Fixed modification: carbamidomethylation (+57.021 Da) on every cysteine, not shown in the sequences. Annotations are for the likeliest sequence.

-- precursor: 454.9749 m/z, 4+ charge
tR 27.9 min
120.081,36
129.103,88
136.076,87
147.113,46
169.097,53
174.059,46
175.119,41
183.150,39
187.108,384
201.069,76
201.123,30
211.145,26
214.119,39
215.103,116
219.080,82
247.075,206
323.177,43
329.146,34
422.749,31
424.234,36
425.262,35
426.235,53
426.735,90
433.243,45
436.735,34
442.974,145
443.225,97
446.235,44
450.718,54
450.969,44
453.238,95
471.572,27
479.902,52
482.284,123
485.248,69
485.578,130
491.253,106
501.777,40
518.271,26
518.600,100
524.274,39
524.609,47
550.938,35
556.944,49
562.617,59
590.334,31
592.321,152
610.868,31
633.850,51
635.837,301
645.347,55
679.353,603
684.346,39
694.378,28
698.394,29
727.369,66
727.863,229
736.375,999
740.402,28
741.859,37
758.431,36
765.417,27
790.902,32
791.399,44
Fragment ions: 175.119 = y1 +R; 425.262 = y3 +HL; 482.284 = y4 +G; 645.347 = y5 +Y; 323.177 = y5(2+); 758.431 = y6 +L; 592.321 = y10(2+); 635.837 = y11(2+) +S; 679.353 = y12(2+) +S; 453.238 = y12(3+); 736.375 = y13(2+) +N; 491.253 = y13(3+); 524.274 = y14(3+) +V; 562.617 = y15(3+) +D; 247.075 = b2 +MD; 727.369 = y13-H2O(2+); 727.863 = y13-NH3(2+); 219.080 = a2; 450.718 = precursor-NH3(4+); 187.108 = internal DV-CO; 214.119 = internal VN; 215.103 = internal DV; 329.146 = internal DVN; 136.076 = immonium Y; 450.969 = precursor-NH3(4+) iso1; 524.609 = y14(3+) iso1
Putative peptide: MDVNSSGRPDLYGHLR
Estimated probability: 99%
PTMs: none | Formula: C76H121N25O25S | Calculated monoisotopic mass: 1815.8686 Da | Mass error: +1.0 ppm

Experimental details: How were the ions fragmented? By HCD. Sample: chemically synthesised peptides.